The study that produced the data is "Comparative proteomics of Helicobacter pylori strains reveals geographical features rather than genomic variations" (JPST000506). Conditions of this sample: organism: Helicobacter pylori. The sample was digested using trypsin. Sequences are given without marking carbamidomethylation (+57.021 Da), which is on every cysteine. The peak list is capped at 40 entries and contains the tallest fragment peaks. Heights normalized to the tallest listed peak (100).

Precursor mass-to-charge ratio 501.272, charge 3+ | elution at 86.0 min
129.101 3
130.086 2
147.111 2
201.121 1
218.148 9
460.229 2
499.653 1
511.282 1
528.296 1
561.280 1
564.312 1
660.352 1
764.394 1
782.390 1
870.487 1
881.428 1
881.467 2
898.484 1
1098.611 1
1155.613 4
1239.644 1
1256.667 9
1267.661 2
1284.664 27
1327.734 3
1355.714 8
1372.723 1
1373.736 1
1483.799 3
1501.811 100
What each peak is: 147.111 = y1 +K; 218.148 = y2 +A; 528.296 = b4; 898.484 = b8; 1098.611 = b10 +IS; 1155.613 = b11 +G; 1284.664 = b12 +E; 1355.714 = b13 +A; 129.101 = y1-H2O; 130.086 = y1-NH3; 201.121 = y2-NH3; 511.282 = b4-NH3; 782.390 = b7-NH3; 881.467 = b8-NH3; 1267.661 = b12-NH3; 870.487 = a8; 1256.667 = a12; 1501.811 = precursor
Peptide: RTNRPSSVISGEAK
How sure: probable, 90%
Modifications: none; Calculated mass: 1500.8009 Da; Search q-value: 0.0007; Protein: Acetyl-coenzyme A carboxylase carboxyl transferase subunit beta (accD, A0ABD6QZ37); Position in protein: 105-118; Species: Helicobacter pylori; Precursor neutral mass: 1500.794 Da